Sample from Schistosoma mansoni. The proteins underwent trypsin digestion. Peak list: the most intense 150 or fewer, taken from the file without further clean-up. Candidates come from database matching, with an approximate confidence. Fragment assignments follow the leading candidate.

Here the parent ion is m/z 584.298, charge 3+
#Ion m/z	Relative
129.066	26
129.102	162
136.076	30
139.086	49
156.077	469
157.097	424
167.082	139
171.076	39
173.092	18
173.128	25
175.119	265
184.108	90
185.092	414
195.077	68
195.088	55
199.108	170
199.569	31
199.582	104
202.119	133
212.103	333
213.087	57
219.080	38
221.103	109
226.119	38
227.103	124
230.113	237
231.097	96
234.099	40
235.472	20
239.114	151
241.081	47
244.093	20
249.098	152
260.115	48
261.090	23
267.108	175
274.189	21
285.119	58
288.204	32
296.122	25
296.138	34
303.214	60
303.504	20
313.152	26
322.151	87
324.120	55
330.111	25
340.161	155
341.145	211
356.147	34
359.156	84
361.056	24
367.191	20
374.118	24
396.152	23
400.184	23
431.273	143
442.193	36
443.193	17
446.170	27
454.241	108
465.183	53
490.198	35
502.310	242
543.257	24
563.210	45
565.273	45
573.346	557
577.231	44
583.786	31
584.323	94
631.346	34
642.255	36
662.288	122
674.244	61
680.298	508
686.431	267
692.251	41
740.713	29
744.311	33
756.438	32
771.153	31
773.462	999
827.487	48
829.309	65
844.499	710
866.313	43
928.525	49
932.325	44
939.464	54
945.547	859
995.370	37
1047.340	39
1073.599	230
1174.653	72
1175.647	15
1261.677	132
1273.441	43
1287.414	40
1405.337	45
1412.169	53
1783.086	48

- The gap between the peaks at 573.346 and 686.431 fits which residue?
  A residue mass of 113.084, that of leucine or isoleucine (L/I), matches the observed gap of 113.085.

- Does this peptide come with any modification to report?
  Yes, the following: carbamidomethylation on the N-terminus.

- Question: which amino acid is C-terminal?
  Residue: arginine (R).

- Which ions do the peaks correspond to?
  [(129.07, "b(1)"), (173.09, "internal TA"), (175.12, "y(1)"), (202.12, "a(2)"), (212.10, "b(2)-H2O"), (213.09, "internal TE-H2O"), (219.08, "internal MS"), (230.11, "b(2)"), (231.10, "internal TE"), (261.09, "internal EM"), (303.21, "y(2)"), (341.15, "b(3)-H2O"), (359.16, "b(3)"), (431.27, "y(3)"), (490.20, "b(4)"), (502.31, "y(4)"), (573.35, "y(5)"), (577.23, "b(5)"), (631.35, "y(12)++"), (686.43, "y(6)"), (756.44, "y(7)-NH3"), (773.46, "y(7)"), (844.50, "y(8)"), (928.53, "y(9)-NH3"), (945.55, "y(9)"), (1073.60, "y(10)"), (1174.65, "y(11)"), (1175.65, "y(11) isotope"), (1261.68, "y(12)")]

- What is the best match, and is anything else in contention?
  [Carbamidomethyl]-ATEMSTQTASLAAQKR
Est. probability: 0.85

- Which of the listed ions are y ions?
  y1, y2, y3, y4, y5, y6, y7, y8, y9, y10, y11 and y12.